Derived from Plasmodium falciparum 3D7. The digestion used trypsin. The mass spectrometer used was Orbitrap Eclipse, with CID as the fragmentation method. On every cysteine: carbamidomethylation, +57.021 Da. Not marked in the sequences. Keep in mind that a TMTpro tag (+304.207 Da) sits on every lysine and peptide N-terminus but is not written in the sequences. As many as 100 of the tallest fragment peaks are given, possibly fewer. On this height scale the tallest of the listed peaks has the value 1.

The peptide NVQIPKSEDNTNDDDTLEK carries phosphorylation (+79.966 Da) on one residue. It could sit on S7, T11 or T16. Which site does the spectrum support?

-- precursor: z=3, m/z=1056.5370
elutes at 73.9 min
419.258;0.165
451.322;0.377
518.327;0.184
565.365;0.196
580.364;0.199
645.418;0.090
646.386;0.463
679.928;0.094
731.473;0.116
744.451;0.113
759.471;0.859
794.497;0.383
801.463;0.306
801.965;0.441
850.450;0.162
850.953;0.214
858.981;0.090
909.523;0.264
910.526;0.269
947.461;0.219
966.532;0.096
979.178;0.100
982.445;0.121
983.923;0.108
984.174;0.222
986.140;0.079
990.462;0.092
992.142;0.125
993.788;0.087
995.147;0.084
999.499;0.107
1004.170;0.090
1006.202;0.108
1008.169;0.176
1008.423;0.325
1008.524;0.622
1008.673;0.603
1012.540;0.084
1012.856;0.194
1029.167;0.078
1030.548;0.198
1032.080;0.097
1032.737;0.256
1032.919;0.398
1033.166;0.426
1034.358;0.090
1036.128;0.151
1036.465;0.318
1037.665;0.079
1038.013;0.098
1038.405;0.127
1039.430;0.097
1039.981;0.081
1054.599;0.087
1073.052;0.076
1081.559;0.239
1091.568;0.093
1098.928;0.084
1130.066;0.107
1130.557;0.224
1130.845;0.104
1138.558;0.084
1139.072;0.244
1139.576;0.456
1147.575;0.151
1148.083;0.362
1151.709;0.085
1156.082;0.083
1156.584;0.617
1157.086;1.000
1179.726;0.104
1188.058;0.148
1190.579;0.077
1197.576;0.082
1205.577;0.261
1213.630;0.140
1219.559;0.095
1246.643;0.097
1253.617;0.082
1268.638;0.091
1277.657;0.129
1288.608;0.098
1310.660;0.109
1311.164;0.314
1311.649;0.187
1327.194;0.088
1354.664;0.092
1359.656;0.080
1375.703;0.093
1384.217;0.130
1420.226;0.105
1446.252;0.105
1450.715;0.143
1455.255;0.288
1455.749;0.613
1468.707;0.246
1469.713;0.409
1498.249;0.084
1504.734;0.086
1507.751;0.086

The modification resides on S7; written in full, NVQIPKS[Phospho]EDNTNDDDTLEK. Ion(s) b9(2+) at 850.450, y9 at 1354.664 and y10 at 1468.707: match for S7, no match for T11. S7 fits y4 at 794.497, y5 at 909.523 and y7 at 1139.576; the alternative, T16, fails to.

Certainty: very high
Peak labels:
419.258,b1
451.322,y1
518.327,b2
580.364,y2
646.386,b3
731.473,a4
759.471,b4
794.497,y4
801.463,b9-98(2+)
801.965,b9-98(2+)+i
850.450,b9(2+)
850.953,b9(2+)+i
909.523,y5
910.526,y5+i
1139.576,y7
1156.082,y15-98(2+)
1253.617,y8
1354.664,y9
1468.707,y10
1469.713,y10+i